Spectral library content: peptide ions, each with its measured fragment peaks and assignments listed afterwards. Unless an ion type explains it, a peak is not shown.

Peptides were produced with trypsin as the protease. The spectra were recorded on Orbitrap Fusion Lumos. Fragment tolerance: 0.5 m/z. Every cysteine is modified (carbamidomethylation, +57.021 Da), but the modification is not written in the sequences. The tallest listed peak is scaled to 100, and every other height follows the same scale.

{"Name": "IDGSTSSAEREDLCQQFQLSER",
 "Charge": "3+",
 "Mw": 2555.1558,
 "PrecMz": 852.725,
 "productMz": [120.11, 157.14, 175.10, 196.10, 201.14, 229.13, 286.22, 374.20, 391.19, 504.20, 505.11, 615.33, 632.32, 761.56, 779.36, 780.38, 855.28, 907.55, 919.69, 955.44, 1092.99],
 "I": [13.9, 25.8, 89.1, 10.6, 68.6, 100.0, 49.1, 32.3, 67.9, 91.6, 25.9, 26.3, 46.0, 13.7, 85.9, 35.0, 74.4, 21.2, 23.8, 15.4, 13.5],
 "ann": ["F immonium", "y1-H2O", "y1", "y3^2+", "a2", "b2", "b3", "y3-NH3", "y3", "y4", "y4 isotope", "y5-NH3", "y5", "b14^2+", "y6", "y6 isotope", "y13^2+", "y7", "y14^2+", "y15^2+", "y18^2+"]}
Estimated probability: 99%

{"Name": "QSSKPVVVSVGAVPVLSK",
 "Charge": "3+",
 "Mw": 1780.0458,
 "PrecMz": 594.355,
 "productMz": [147.08, 234.22, 347.19, 457.06, 525.35, 543.31, 610.32, 627.34, 642.38, 643.43, 708.41, 713.46, 726.37, 770.35, 807.49, 825.37, 869.56, 894.43, 912.40],
 "I": [8.2, 16.1, 24.0, 8.5, 13.6, 100.0, 15.0, 10.3, 20.6, 7.0, 13.4, 11.3, 12.8, 74.3, 5.2, 7.3, 6.6, 8.0, 10.0],
 "ann": ["y1", "y2", "y3", "b9^2+", "y5-H2O", "y5", "b6-NH3", "b6 or y13^2+", "y6", "y6 isotope", "b7-H2O", "y7", "b7", "y8", "b8-H2O", "b8", "y9", "b9-H2O", "b9"]}
Estimated probability: 99%

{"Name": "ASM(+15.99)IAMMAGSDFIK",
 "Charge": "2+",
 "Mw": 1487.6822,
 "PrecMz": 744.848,
 "productMz": [120.11, 129.10, 147.14, 159.20, 242.20, 260.15, 288.13, 306.15, 401.18, 407.21, 419.27, 462.17, 490.12, 522.22, 593.35, 609.23, 621.33, 666.31, 737.36, 868.41, 999.46, 1070.49, 1183.53],
 "I": [49.3, 23.1, 38.7, 10.3, 6.8, 36.9, 43.2, 100.0, 19.5, 48.6, 32.6, 32.7, 30.5, 24.7, 12.4, 27.6, 14.3, 53.5, 57.7, 55.5, 23.9, 8.5, 9.5],
 "ann": ["F immonium", "y1-H2O", "y1", "b2", "y2-H2O", "y2", "b3-H2O", "b3", "b4-H2O", "y3", "b4", "a5", "b5", "y4", "a6", "y5", "b6", "y6", "y7", "y8", "y9", "y10", "y11"]}
Estimated probability: 99%

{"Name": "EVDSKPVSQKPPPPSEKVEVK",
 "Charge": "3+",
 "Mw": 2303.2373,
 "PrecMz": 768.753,
 "productMz": [129.16, 147.25, 201.14, 211.14, 246.19, 326.09, 344.18, 506.69, 555.58, 598.43, 602.37, 604.11, 864.46, 873.88, 915.44, 1012.65, 1013.69],
 "I": [100.0, 15.2, 31.7, 12.2, 22.2, 21.9, 11.2, 36.3, 60.3, 10.9, 10.0, 96.3, 8.2, 24.6, 4.7, 12.1, 4.7],
 "ann": ["y1-H2O", "y1", "a2", "b2-H2O", "y2", "b3-H2O", "b3", "y9^2+", "y10^2+", "b11^2+", "y5", "y11^2+", "y16-H2O^2+", "y16^2+", "y8", "y9", "y9 isotope"]}
Estimated probability: 99%